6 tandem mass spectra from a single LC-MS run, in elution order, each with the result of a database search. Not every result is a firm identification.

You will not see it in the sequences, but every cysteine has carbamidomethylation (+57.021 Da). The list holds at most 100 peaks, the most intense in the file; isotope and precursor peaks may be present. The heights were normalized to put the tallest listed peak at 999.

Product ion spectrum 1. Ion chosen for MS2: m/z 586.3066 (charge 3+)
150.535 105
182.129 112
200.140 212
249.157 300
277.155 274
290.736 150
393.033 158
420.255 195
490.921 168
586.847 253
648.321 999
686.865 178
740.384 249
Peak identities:
a2 249.157
b2 277.155
y11^2 648.321
y13^2 740.384
Proposed peptide: IYLAPEDSEAQVHRK selected as M+1 (60%)

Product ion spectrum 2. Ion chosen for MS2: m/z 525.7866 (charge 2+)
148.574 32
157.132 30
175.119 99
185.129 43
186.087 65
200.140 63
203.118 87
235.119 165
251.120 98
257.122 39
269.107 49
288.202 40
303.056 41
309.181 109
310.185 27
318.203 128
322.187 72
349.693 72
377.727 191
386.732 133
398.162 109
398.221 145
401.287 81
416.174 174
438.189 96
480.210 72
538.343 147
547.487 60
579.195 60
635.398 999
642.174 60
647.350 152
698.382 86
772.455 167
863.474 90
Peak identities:
y1 175.119
int HP 235.119
a2 251.120
int MH 269.107
y2 288.202
y5^2 318.203
y6^2 386.732
b3-H2O 398.162
y3 401.287
b3 416.174
y4 538.343
y5 635.398
y6 772.455
Proposed peptide: FMHPHIIR (99%)
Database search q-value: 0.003

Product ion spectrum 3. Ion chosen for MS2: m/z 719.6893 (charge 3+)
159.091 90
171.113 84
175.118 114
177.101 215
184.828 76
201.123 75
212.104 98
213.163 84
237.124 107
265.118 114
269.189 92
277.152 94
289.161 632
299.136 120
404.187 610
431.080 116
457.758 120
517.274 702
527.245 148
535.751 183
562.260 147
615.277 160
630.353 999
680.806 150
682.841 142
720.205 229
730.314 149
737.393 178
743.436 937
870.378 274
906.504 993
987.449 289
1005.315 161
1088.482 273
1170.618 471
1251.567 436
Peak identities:
y1 175.118
int TV 201.123
int TY-CO 237.124
int TY 265.118
int YL 277.152
y2 289.161
b5-H2O^2 299.136
y3 404.187
y4 517.274
int VTYY 527.245
b10-H2O^2 535.751
b5 615.277
y5 630.353
b6 730.314
y6 743.436
b8-H2O 870.378
y7 906.504
b9 987.449
b10 1088.482
y9 1170.618
b11 1251.567
Proposed peptide: N[Deamidated]RTQNDGTVTYYLILDNR (60%); else NRTQN[Deamidated]DGTVTYYLILDNR (35%)
Too few site-determining ions to place the modification firmly.

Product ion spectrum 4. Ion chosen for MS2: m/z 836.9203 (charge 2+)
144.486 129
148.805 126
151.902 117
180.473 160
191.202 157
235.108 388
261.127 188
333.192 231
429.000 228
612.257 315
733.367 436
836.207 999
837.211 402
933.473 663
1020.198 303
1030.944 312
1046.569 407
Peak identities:
b2 261.127
y3 333.192
Proposed peptide: M[Oxidation]LSRGLTERYDGTR selected as M+2 (60%)

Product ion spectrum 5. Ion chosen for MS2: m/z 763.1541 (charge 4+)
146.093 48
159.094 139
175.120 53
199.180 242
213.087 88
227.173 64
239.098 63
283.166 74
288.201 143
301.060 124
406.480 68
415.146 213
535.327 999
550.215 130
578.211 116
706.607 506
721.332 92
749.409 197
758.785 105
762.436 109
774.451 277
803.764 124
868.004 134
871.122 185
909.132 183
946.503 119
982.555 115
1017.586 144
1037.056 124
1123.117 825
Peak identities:
imm. W 159.094
y1 175.120
a2 199.180
int PD 213.087
b2 227.173
y2 288.201
int PDSD 415.146
y9^2 535.327
int PDSDY 578.211
y13^2 774.451
y22^3 909.132
y18^2 1123.117
Proposed peptide: ILPDSDYPDWLWHLLDKRPALSELR selected as M+1 (90%)
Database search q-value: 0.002

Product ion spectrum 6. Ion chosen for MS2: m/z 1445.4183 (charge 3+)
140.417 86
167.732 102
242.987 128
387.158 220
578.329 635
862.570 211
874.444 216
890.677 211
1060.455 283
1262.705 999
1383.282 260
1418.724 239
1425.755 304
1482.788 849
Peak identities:
b12 1425.755
b13 1482.788
Proposed peptide: NLIEVAQFLPNWGIGYHMAKAHWNGISYEITKINLYK selected as M+2 (30%); else NLIEVAQFLPNWGIGYHMAKAHWN[Deamidated]GISYEITKINLYK selected as M+1 (20%)
Deamidation and a 13C precursor both add about 1 Da.

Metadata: This sample is of Arabidopsis thaliana origin. GSrhino tag affinity purification on IgG magnetic beads from total protein extracts (some with DSP cross-linking or digitonin, or TAP), on-bead or in-solution Trypsin/Lys-C digestion, label-free LC-MS/MS on LTQ Orbitrap Velos or Q Exactive. Proteins were digested with trypsin.